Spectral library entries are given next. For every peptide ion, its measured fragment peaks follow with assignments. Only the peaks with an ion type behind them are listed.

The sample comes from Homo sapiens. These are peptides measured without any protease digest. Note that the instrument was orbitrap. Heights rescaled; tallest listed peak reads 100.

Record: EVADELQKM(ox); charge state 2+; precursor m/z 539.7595
84.045 (rel. 7) [E-H2O immonium] 84.082 (rel. 23) [K-NH3 immonium] 86.097 (rel. 10) [L/I immonium] 88.040 (rel. 3) [D immonium] 101.072 (rel. 5) [Q immonium]
102.055 (rel. 10) [a1] 159.077 (rel. 6) [int. AD-CO] 166.053 (rel. 21) [y1] 187.072 (rel. 22) [int. AD] 201.124 (rel. 100) [a2]
211.108 (rel. 16) [b2-H2O] 217.082 (rel. 4) [int. DE-CO] 229.119 (rel. 20) [b2] 230.149 (rel. 4) [y2-CH4SO] 242.151 (rel. 8) [int. LQ]
245.077 (rel. 19) [int. DE] 257.161 (rel. 7) [int. QK] 282.145 (rel. 11) [b3-H2O] 294.149 (rel. 52) [y2] 298.103 (rel. 2) [int. ADE-H2O]
316.115 (rel. 20) [int. ADE] 358.159 (rel. 6) [int. DEL] 397.172 (rel. 13) [b4-H2O] 404.198 (rel. 11) [y3-H2O] 405.180 (rel. 16) [y3-NH3]
422.207 (rel. 19) [y3] 429.202 (rel. 8) [int. ADEL] 471.294 (rel. 2) [y4-CH4SO] 486.219 (rel. 2) [int. DELQ] 526.215 (rel. 5) [b5-H2O]
535.293 (rel. 20) [y4] 600.333 (rel. 3) [y5-CH4SO] 646.319 (rel. 5) [y5-H2O] 664.336 (rel. 18) [y5] 779.362 (rel. 16) [y6]
786.398 (rel. 14) [y7-CH4SO] 850.396 (rel. 24) [y7]
Match confidence: secure

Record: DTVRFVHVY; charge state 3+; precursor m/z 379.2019
88.040 (rel. 58) [a1] 110.072 (rel. 100) [H immonium] 120.081 (rel. 31) [F immonium] 136.076 (rel. 67) [Y immonium] 182.082 (rel. 40) [y1]
189.087 (rel. 39) [a2] 199.071 (rel. 3) [b2-H2O] 209.140 (rel. 8) [int. VH-CO] 217.082 (rel. 10) [b2] 237.135 (rel. 14) [int. VH]
256.177 (rel. 3) [int. VR] 281.151 (rel. 21) [y2] 336.203 (rel. 4) [int. VHV] 384.204 (rel. 7) [int. FVH] 403.248 (rel. 3) [int. VRF]
418.208 (rel. 7) [y3] 460.263 (rel. 7) [y7²⁺] 502.314 (rel. 22) [int. VRFV] 540.304 (rel. 18) [int. RFVH] 664.345 (rel. 3) [y5]
690.397 (rel. 3) [a6] 718.387 (rel. 9) [b6]
Match confidence: secure